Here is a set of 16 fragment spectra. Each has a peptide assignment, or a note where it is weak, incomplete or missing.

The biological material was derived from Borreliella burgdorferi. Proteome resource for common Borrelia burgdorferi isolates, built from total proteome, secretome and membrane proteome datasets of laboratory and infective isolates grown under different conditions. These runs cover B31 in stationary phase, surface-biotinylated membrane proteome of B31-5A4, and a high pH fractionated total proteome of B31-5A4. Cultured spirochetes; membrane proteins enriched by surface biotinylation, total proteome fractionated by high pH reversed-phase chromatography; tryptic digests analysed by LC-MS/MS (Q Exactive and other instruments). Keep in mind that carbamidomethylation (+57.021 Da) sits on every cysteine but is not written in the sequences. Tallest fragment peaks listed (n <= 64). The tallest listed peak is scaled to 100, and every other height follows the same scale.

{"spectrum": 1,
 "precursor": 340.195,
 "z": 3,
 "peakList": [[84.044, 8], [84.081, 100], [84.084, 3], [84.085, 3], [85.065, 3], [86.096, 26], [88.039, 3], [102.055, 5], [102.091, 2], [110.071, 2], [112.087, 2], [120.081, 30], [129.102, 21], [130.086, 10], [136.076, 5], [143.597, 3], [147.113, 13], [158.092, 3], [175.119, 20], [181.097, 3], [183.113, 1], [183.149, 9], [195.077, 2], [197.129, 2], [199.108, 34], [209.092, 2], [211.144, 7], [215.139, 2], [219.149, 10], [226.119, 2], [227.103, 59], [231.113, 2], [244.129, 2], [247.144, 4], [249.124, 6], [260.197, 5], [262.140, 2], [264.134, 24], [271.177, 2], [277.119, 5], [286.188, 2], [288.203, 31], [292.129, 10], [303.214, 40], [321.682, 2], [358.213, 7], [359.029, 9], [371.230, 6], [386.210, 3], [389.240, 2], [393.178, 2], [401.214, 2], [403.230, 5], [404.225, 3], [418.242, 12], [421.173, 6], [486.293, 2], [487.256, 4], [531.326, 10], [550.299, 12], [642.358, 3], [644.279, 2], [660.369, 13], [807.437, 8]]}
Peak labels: y1 = 175.119, y2 = 303.214, y3 = 418.242, y4 = 531.326, y5 = 660.369, y1-NH3 = 158.092, y2-NH3 = 286.188, y2-NH3^2 = 143.597, y3-NH3 = 401.214, y5-H2O = 642.358, y5-H2O^2 = 321.682, b2-H2O = 227.103, E-H2O immonium = 84.044, K-NH3 immonium = 84.081, L/I immonium = 86.096, E immonium = 102.055, R-NH3 immonium = 112.087
Peptide call: (ac)-TTIEIN(deam)KR at M+1 (confidence 0.90)
Chemical formula: C43H76N12O16
Backbone bonds with an ion: 5 of 7

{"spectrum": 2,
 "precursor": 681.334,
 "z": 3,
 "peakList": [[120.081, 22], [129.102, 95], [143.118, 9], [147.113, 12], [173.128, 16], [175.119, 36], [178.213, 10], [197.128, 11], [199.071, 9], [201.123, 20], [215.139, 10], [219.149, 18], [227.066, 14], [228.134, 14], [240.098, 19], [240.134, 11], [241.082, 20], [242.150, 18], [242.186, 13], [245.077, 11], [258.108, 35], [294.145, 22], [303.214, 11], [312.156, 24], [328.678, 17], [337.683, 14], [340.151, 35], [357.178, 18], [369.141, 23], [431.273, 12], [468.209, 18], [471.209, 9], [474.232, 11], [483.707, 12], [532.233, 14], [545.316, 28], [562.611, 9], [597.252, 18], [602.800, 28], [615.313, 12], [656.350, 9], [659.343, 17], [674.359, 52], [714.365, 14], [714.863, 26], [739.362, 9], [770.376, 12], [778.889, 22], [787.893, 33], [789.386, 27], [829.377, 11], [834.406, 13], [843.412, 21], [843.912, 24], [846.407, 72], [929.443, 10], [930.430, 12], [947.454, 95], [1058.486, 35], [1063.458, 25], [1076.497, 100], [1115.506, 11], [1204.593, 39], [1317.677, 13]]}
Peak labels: y1 = 175.119, y2 = 303.214, y3 = 431.273, y4 = 545.316, y5 = 674.359, y5^2 = 337.683, y6 = 789.386, y7 = 846.407, y8 = 947.454, y8^2 = 474.232, y9 = 1076.497, y10 = 1204.593, y10^2 = 602.800, y11 = 1317.677, y11^2 = 659.343, y13^2 = 787.893, b2 = 227.066, b3 = 340.151, b4 = 468.209, b5 = 597.252, y5-H2O = 656.350, y5-H2O^2 = 328.678, y7-NH3 = 829.377, y8-H2O = 929.443, y8-NH3 = 930.430, y9-H2O = 1058.486, y12-H2O^2 = 714.365, y12-NH3^2 = 714.863, y13-H2O^2 = 778.889, y14-NH3^2 = 843.412, a2 = 199.071, a3 = 312.156, internal QE-H2O = 240.098, internal LQ = 242.150, internal LK = 242.186, internal DE = 245.077, internal QE = 258.108, internal DLQ = 357.178, y14-NH3^2 M+1 = 843.912
Peptide call: (pyro)-EDLQEQLKETGDENQKR (confidence 0.99)
Chemical formula: C83H136N26O34
Backbone bonds with an ion: 15 of 16

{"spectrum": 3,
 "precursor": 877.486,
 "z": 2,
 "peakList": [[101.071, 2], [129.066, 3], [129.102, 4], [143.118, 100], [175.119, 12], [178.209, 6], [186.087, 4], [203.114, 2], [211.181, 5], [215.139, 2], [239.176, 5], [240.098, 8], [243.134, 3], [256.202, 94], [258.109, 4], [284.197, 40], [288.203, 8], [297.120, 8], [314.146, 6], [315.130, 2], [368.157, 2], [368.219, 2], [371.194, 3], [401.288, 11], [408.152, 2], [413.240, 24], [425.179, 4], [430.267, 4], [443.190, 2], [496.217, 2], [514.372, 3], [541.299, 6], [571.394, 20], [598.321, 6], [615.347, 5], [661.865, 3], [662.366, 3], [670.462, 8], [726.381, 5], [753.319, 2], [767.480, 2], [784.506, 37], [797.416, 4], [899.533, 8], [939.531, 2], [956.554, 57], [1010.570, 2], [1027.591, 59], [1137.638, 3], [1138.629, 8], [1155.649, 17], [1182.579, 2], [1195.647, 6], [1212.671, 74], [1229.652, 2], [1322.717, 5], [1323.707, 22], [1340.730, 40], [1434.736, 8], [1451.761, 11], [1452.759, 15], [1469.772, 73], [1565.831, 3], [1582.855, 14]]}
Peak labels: no ion series assigned
Peptide call: unknown

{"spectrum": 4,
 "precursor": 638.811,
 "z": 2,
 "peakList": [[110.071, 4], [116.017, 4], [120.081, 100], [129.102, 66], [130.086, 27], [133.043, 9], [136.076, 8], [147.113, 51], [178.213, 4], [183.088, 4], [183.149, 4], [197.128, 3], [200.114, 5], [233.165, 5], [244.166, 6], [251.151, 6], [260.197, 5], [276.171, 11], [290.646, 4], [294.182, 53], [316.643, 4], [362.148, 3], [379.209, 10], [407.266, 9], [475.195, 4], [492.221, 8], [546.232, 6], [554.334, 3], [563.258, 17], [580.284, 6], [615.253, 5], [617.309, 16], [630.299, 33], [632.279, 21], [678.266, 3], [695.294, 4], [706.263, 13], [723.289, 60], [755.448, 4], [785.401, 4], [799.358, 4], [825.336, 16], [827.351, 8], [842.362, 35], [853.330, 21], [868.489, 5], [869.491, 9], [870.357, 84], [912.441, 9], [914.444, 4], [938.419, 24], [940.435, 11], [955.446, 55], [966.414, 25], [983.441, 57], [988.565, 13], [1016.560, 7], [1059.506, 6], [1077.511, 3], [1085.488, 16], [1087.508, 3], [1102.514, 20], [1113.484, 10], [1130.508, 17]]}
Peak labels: no ion series assigned
Peptide call: none found

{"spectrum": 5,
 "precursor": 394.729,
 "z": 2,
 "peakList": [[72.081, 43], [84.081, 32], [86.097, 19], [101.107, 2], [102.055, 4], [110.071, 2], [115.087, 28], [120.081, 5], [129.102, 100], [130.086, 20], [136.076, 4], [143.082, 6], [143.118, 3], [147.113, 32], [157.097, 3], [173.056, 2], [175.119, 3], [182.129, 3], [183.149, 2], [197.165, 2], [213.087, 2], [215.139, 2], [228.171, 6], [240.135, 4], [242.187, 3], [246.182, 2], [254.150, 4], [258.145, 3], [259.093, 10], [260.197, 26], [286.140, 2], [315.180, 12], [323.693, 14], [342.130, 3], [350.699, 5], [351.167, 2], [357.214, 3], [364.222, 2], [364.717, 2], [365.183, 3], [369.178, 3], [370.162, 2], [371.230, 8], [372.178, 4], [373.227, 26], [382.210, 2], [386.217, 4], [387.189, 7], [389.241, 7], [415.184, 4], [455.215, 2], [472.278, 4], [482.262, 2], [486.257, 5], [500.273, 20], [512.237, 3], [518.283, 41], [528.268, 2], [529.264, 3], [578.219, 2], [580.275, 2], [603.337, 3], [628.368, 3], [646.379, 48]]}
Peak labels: y1 = 147.113, y2 = 260.197, y5 = 603.337, b5 = 529.264, y1-H2O = 129.102, y1-NH3 = 130.086, y2-H2O = 242.187, y3-H2O = 357.214, b5-NH3 = 512.237, a1 = 101.107, parent-NH3^2 = 386.217, K-NH3 immonium = 84.081, L/I immonium = 86.097
Peptide call: KGN(deam)LN(deam)LK (confidence 0.99)
Chemical formula: C34H61N9O12
Backbone bonds with an ion: 3 of 6

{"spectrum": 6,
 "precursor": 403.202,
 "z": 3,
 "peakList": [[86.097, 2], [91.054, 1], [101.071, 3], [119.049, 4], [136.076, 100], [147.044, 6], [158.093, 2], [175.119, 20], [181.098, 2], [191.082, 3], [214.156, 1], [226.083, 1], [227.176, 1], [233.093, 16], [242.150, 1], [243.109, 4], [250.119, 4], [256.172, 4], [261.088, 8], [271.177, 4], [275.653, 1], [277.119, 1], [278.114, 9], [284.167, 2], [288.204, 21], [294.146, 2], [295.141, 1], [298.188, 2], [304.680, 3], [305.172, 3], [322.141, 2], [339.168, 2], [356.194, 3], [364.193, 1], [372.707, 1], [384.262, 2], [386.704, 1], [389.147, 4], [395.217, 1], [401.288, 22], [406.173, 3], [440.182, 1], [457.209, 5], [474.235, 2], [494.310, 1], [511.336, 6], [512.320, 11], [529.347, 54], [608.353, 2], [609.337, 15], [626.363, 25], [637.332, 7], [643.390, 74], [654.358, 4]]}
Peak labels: y1 = 175.119, y2 = 288.204, y3 = 401.288, y4 = 529.347, y5 = 643.390, y1-NH3 = 158.093, y2-NH3 = 271.177, y3-NH3 = 384.262, y4-H2O = 511.336, y4-NH3 = 512.320, y5-NH3 = 626.363, internal QL-CO = 214.156, internal LI = 227.176, internal QL = 242.150, internal NQ = 243.109, internal INQ = 356.194, L/I immonium = 86.097, Q immonium = 101.071
Peptide call: (ac)-MPT(ph)INQLIR (confidence 0.99)
Chemical formula: C49H87N14O17PS
Backbone bonds with an ion: 5 of 8

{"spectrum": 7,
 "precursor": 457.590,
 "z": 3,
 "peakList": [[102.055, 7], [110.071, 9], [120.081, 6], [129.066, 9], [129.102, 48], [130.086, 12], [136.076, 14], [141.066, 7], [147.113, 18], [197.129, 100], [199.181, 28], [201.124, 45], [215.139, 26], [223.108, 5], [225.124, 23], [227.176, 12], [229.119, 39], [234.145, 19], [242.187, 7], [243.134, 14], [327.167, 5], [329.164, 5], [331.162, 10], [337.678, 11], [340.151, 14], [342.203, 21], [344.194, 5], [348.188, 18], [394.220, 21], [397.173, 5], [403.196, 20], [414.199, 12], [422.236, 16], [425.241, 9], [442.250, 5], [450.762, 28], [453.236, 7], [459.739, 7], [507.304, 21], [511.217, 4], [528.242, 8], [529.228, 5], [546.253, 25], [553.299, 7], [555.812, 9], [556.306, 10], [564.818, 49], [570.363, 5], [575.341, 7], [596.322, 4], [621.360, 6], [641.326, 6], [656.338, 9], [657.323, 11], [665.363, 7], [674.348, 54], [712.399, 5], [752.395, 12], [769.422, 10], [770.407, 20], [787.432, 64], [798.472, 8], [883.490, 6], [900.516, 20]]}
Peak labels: no ion series assigned
Peptide call: unidentified

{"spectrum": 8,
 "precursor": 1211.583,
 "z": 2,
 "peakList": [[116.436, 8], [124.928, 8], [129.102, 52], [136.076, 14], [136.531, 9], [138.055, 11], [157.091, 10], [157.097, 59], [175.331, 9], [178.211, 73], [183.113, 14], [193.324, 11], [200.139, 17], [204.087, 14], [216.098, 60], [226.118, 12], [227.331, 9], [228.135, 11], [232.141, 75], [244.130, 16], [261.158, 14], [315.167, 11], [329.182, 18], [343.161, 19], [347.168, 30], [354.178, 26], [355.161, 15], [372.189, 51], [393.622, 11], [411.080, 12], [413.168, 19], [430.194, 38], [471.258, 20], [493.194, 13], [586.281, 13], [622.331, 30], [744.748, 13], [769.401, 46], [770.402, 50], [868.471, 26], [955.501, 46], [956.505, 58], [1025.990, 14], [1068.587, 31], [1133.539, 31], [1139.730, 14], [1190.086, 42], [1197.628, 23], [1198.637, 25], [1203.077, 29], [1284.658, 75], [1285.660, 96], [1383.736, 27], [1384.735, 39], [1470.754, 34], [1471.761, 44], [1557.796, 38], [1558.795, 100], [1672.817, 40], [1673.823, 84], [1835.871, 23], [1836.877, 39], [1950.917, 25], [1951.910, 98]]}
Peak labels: y2 = 232.141, y3 = 347.168, y5 = 622.331, y6 = 769.401, y7 = 868.471, y8 = 955.501, y9 = 1068.587, y10 = 1197.628, y11 = 1284.658, y12 = 1383.736, y13 = 1470.754, y14 = 1557.796, y15 = 1672.817, y16 = 1835.871, y17 = 1950.917, y20^2 = 1133.539, b5 = 586.281, y14-H2O^2 = 770.402, internal VDYD = 493.194, Y immonium = 136.076, y8 M+1 = 956.505, y10 M+1 = 1198.637, y11 M+1 = 1285.660, y12 M+1 = 1384.735, y13 M+1 = 1471.761, y14 M+1 = 1558.795, y15 M+1 = 1673.823, y16 M+1 = 1836.877, y17 M+1 = 1951.910
Peptide call: (ac)-ISQ(deam)VDYDSSVSELSVFFKDGR at M+1 (confidence 0.90)
Chemical formula: C107H161N25O39
Backbone bonds with an ion: 16 of 20

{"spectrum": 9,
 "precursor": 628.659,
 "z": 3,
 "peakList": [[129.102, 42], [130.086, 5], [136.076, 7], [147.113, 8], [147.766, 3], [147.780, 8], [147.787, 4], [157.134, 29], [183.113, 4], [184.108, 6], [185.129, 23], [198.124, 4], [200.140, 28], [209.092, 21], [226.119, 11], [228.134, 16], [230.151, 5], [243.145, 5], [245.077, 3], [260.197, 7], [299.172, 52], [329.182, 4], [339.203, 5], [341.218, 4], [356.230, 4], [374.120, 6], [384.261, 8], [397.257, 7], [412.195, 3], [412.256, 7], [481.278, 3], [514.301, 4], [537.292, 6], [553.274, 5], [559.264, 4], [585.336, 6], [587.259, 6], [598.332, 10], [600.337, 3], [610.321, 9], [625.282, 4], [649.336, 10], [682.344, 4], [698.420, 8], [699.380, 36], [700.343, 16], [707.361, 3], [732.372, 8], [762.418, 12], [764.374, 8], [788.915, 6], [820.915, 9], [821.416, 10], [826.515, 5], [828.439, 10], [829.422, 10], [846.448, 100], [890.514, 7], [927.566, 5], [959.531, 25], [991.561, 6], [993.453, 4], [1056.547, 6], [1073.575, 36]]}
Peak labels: no ion series assigned
Peptide call: unknown

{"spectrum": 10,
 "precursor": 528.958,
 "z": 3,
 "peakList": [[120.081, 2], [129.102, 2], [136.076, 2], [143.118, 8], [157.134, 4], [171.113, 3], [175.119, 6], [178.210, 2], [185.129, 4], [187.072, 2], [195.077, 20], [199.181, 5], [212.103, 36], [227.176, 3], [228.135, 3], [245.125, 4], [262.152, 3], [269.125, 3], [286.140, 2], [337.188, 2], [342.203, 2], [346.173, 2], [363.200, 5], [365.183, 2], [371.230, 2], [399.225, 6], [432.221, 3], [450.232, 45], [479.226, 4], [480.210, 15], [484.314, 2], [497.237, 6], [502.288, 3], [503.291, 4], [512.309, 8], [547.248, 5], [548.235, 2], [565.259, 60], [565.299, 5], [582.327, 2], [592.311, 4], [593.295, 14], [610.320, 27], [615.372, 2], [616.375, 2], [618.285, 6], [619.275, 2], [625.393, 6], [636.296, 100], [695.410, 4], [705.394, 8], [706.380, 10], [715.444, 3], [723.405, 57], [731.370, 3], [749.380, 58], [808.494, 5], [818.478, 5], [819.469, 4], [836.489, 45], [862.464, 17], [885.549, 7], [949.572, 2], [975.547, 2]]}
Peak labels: no ion series assigned
Peptide call: unknown

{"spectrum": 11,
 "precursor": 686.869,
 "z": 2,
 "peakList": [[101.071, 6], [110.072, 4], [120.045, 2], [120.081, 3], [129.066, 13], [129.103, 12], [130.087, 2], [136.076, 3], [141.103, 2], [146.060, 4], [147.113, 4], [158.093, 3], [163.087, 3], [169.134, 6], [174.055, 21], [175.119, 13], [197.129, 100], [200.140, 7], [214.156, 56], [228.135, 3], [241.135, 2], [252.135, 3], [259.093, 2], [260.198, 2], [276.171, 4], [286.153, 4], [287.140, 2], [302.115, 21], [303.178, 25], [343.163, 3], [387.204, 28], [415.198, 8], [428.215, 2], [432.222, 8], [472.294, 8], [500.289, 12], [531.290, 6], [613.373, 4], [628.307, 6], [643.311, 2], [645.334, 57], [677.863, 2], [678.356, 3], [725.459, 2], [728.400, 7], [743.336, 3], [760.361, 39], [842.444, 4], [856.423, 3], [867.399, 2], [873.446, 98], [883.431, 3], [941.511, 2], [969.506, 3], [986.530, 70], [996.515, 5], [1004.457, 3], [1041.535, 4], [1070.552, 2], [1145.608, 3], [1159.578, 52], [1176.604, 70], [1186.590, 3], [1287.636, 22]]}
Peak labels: no ion series assigned
Peptide call: no reliable match

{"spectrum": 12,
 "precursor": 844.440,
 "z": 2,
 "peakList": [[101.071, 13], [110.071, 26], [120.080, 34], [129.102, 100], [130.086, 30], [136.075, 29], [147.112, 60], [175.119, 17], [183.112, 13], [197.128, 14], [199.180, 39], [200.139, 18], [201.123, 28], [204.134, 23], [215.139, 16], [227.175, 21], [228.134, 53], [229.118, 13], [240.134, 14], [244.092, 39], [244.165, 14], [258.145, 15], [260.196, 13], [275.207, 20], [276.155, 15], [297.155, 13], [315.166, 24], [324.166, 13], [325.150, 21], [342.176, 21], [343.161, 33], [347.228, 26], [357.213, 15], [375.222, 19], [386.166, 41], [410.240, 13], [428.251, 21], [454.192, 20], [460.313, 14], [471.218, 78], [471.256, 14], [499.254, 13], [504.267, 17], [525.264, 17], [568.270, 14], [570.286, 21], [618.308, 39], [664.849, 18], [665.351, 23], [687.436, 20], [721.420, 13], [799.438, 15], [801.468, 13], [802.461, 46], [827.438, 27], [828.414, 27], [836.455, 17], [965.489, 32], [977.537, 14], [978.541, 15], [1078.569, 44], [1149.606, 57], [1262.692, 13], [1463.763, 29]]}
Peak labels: y1 = 147.112, y2 = 260.196, y3 = 375.222, y4 = 504.267, y5 = 618.308, b2 = 258.145, b3 = 357.213, y1-H2O = 129.102, y1-NH3 = 130.086, b2-H2O = 240.134
Peptide call: KEVPPT(ph)KLPNEN(deam)IK (confidence 0.90)
Chemical formula: C72H123N18O26P
Backbone bonds with an ion: 7 of 13

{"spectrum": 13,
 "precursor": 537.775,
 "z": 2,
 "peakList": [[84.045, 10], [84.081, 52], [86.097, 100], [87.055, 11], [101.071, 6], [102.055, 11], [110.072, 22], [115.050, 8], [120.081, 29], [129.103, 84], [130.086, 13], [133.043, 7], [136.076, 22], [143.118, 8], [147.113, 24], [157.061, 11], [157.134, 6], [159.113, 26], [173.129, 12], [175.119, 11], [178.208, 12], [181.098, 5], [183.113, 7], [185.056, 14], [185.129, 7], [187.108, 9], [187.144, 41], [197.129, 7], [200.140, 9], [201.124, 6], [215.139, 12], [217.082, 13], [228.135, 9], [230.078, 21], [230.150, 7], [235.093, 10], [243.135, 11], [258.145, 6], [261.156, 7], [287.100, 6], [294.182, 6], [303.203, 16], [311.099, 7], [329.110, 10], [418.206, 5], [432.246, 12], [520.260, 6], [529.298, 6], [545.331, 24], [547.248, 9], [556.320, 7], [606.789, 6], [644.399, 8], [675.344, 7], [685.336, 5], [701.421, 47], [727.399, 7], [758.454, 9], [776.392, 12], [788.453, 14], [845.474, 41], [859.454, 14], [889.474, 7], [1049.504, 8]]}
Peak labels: y1 = 147.113, y3 = 303.203, y4 = 432.246, y5 = 545.331, y6 = 644.399, y7 = 701.421, y8 = 788.453, y9 = 845.474, b2 = 230.078, b3 = 287.100, y1-H2O = 129.103, y1-NH3 = 130.086, a1 = 87.055, E-H2O immonium = 84.045, K-NH3 immonium = 84.081, L/I immonium = 86.097, E immonium = 102.055
Peptide call: NN(deam)GSGVLEGVK (confidence 0.95); else N(deam)NGSGVLEGVK (confidence 0.05)
Chemical formula: C44H75N13O18
Backbone bonds with an ion: 8 of 10
Species: Borreliella burgdorferi

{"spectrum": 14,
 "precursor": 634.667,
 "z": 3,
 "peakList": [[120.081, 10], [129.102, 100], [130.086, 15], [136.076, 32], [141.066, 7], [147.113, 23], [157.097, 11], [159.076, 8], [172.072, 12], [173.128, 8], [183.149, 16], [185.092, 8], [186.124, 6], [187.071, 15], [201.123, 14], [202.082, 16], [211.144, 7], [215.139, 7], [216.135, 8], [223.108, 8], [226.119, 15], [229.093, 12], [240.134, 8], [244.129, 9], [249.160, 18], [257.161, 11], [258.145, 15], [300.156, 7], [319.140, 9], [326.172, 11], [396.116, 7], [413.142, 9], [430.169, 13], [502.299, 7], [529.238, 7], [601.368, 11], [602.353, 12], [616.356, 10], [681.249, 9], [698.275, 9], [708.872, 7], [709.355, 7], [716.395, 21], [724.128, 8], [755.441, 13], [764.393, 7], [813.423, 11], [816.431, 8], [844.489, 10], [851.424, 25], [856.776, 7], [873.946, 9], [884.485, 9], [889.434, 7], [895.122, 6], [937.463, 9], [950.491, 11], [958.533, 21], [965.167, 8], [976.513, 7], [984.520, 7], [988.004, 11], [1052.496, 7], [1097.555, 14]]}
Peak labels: y1 = 147.113, y4 = 502.299, y5 = 601.368, y6 = 716.395, y7 = 844.489, y8 = 958.533, y12^2 = 708.872, y14^2 = 816.431, y15^2 = 873.946, y1-H2O = 129.102, y1-NH3 = 130.086, y2-H2O = 257.161, y2-NH3 = 258.145
Peptide call: (ac)-IDSKEETVNKDVNLQK (confidence 0.99)
Chemical formula: C80H136N22O31
Backbone bonds with an ion: 9 of 15

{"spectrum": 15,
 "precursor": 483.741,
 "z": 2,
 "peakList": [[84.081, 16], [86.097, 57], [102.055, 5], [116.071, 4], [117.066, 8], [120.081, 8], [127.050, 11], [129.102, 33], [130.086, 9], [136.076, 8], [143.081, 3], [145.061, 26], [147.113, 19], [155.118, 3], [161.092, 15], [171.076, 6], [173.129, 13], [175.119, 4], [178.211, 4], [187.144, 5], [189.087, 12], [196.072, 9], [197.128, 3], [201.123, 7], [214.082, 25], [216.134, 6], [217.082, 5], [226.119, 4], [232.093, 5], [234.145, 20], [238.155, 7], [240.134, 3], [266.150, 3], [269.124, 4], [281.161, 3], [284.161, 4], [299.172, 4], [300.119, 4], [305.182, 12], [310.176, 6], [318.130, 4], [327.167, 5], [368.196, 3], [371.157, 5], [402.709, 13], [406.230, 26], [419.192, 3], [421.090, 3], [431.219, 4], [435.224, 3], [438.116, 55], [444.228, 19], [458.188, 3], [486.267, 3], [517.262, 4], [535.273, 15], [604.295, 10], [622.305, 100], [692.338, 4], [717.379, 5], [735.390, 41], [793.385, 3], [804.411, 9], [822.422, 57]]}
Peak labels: y1 = 147.113, y2 = 234.145, y3 = 305.182, y4 = 406.230, y5 = 535.273, y6 = 622.305, y7 = 735.390, y7^2 = 368.196, y8 = 822.422, b4 = 431.219, y1-H2O = 129.102, y1-NH3 = 130.086, y2-H2O = 216.134, y5-H2O = 517.262, y6-H2O = 604.295, y7-H2O = 717.379, y8-H2O = 804.411, y8-H2O^2 = 402.709, a1 = 116.071, internal SL-CO = 173.129, internal SE-CO = 189.087, internal SL = 201.123, internal SE = 217.082, internal SET-H2O = 300.119, internal SET = 318.130, K-NH3 immonium = 84.081, L/I immonium = 86.097, E immonium = 102.055
Peptide call: (ac)-TSLSETASK at M+1 (confidence 0.90)
Chemical formula: C39H68N10O18
Backbone bonds with an ion: 8 of 8

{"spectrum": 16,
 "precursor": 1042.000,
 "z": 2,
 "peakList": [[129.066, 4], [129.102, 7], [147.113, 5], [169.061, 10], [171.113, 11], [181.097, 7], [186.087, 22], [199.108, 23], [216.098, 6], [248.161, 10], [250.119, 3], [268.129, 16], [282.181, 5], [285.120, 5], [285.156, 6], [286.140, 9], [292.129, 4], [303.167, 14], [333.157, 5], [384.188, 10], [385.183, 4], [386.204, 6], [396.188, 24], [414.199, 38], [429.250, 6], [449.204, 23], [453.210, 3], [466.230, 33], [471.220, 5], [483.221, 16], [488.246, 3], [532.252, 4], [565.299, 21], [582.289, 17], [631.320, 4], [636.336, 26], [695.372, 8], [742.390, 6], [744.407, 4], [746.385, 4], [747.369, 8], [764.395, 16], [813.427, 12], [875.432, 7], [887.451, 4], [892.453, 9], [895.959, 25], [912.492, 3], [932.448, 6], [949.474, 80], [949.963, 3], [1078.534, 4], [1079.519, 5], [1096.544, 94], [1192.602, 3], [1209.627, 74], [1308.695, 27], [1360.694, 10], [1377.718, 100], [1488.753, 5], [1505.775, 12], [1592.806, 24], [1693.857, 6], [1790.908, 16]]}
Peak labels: no ion series assigned
Peptide call: unidentified